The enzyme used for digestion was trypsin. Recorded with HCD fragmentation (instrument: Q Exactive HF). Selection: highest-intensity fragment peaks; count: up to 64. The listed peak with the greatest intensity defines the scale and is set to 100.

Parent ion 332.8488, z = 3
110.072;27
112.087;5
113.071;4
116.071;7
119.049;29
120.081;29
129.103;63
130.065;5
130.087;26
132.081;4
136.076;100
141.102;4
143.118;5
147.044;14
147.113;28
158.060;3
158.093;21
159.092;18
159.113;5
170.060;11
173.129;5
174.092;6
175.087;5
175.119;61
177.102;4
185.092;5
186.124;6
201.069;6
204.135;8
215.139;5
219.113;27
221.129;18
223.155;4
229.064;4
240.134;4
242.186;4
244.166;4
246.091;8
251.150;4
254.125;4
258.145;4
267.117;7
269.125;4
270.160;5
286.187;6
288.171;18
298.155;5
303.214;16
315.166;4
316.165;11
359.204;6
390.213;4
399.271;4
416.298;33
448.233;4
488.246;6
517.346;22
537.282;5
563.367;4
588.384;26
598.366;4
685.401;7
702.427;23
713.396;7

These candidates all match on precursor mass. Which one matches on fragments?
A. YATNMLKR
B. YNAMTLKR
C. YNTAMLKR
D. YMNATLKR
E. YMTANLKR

Option D. Matched b and y ions by option: 3 for A, 4 for B, 3 for C, 6 for D and 4 for E.

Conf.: very high
Fragment matches:
  112.087 immonium R-NH3
  136.076 immonium Y
  158.093 y(1)-NH3
  175.119 y(1)
  267.117 a(2)
  286.187 y(2)-NH3
  303.214 y(2)
  399.271 y(3)-NH3
  416.298 y(3)
  517.346 y(4)
  588.384 y(5)
  685.401 y(6)-NH3
  702.427 y(6)